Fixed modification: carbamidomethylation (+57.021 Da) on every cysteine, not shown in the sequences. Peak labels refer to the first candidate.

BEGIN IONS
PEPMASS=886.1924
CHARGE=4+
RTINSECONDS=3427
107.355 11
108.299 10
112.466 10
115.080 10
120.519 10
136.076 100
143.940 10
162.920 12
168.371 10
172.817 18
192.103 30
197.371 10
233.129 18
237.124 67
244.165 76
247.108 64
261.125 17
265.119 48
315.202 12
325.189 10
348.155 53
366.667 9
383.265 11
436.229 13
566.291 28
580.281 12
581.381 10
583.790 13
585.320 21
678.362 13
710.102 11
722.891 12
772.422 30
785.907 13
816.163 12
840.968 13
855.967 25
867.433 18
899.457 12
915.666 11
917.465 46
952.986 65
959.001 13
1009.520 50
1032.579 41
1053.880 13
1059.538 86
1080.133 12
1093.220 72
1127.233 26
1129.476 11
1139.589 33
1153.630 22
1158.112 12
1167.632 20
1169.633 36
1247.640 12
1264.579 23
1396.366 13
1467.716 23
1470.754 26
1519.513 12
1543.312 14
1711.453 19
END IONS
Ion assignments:
- 244.165: y2
- 315.202: y3
- 772.422: y7
- 1032.579: y9
- 1169.633: y10
- 585.320: y10(2+)
- 678.362: y11(2+)
- 1470.754: y12
- 917.465: y15(2+)
- 952.986: y16(2+)
- 1009.520: y17(2+)
- 1139.589: y19(2+)
- 1059.538: y27(3+)
- 1093.220: y28(3+)
- 265.119: b2
- 247.108: b2-18
- 348.155: b3-18
- 237.124: a2
- 233.129: internal PY-28
- 261.125: internal PY
- 136.076: imm Y
Best hit: YTTPLTRGVDCPYLATYVDWHFLLESQAPK (prob. 0.90)
Error: +0.5 ppm
Explained intensity: 61%
Backbone bonds with an ion: 13 of 29
Protein match: Amine oxidase [copper-containing] 3 (AOC3, Q16853)
Residues whose order the peaks leave open: Y1-T2, P4-C11, P12-Y13, T16-V18, F22-L23, L24-Q27, P29-K30

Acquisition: The sample derives from Homo sapiens. Digestion protease: trypsin. Fragmentation: HCD.